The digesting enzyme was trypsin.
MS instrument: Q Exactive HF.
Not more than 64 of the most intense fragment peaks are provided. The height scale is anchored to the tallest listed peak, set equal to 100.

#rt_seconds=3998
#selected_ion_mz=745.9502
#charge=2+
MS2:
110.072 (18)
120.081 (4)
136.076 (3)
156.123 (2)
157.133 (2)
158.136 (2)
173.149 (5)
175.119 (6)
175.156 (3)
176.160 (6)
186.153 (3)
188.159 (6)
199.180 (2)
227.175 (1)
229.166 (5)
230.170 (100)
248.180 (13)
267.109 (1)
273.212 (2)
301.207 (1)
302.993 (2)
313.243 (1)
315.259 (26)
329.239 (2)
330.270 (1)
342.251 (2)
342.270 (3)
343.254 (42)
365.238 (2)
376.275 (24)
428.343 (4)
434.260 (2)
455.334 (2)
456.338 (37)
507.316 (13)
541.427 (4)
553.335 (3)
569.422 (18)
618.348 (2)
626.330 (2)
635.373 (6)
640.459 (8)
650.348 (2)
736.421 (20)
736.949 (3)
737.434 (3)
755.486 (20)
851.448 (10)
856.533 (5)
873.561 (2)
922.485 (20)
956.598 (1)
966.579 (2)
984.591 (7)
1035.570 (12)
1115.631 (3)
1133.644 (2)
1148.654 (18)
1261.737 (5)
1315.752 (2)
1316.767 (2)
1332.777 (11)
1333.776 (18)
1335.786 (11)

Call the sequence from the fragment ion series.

The precursor's neutral mass is 1489.886 Da, given m/z 745.9502 and charge 2+.

With water plus a proton (19.018) as the starting point, the y ladder from the C-terminus reads:
y1 376.275: +357.257 = K(+229.16)
y2 507.316: +131.041 = M
y3 635.373: +128.057 = Q
y4 736.421: +101.048 = T
y5 851.448: +115.027 = D
y6 922.485: +71.037 = A
y7 1035.570: +113.085 = L/I
y8 1148.654: +113.084 = L/I
End of the y ladder to MH+: 342.24 = L/I with the terminal +229.16

From the N-terminus, the b series, with one proton (1.007) as its origin:
b1 343.254: +342.247 = L/I with the terminal +229.16
b2 456.338: +113.084 = L/I
b3 569.422: +113.084 = L/I
b4 640.459: +71.037 = A
b5 755.486: +115.027 = D
b6 856.533: +101.047 = T
b7 984.591: +128.058 = Q
b8 1115.631: +131.040 = M
End of the b ladder to MH+ - H2O: 357.25 = K(+229.16)

Match: [+229.1629]-ILIADTQMK[+229.1629], calculated mass 1489.894 Da. These steps cannot tell L from I.

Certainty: confident
Ions assigned:
376.275: y1
507.316: y2
635.373: y3
736.421: y4
851.448: y5
922.485: y6
1035.570: y7
1148.654: y8
343.254: b1
456.338: b2
569.422: b3
640.459: b4
755.486: b5
856.533: b6
984.591: b7
1115.631: b8
618.348: y3-NH3
966.579: b7-H2O
315.259: a1
428.343: a2
541.427: a3
956.598: a7
736.949: precursor-H2O 2+
737.434: precursor-NH3 2+
199.180: int LI-CO
227.175: int LI
230.170: cleaved tag